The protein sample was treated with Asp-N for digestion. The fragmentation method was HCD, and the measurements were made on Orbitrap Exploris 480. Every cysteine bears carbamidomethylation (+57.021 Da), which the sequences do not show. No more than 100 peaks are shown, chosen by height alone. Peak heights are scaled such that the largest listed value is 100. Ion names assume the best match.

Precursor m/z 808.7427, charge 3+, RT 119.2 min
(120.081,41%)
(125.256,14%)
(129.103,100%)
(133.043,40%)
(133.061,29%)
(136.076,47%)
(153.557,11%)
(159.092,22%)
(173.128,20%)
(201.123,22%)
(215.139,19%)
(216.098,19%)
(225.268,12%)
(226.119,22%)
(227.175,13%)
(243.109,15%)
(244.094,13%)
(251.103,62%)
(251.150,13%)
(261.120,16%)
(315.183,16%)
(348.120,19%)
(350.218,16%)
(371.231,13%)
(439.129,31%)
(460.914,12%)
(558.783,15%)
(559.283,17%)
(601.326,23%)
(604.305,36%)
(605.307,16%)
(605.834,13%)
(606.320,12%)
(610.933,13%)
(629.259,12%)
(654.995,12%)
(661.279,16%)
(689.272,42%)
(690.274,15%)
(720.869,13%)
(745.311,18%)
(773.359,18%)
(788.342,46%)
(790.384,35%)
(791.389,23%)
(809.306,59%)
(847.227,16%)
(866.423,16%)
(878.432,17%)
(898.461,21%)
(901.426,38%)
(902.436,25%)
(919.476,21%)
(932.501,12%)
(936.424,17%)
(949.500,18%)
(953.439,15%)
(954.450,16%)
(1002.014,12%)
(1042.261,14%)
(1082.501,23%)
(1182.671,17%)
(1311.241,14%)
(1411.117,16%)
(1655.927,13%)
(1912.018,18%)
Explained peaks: {"133.061": "y1", "261.120": "y2", "604.305": "y5", "790.384": "y6", "1082.501": "y8", "439.129": "b3", "689.272": "b5", "788.342": "b6", "901.426": "b7", "558.783": "b9^2+", "243.109": "y2-H2O", "244.094": "y2-NH3", "773.359": "y6-NH3", "936.424": "y7-NH3", "606.320": "b10-H2O^2+", "251.103": "a2", "661.279": "a5", "350.218": "LHV internal", "133.043": "immonium C(cam)", "136.076": "immonium Y", "159.092": "immonium W", "559.283": "b9^2+ 13C", "605.307": "y5 13C", "690.274": "b5 13C", "791.389": "y6 13C", "902.436": "b7 13C"}
Putative peptide: DYCLHVLKSLLEYWKSQQN (confidence 0.99)
Mods: only the fixed ones; Elemental formula: C110H166N28O32S; Share of listed intensity explained: 47%; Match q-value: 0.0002; Precursor neutral mass: 2423.206 Da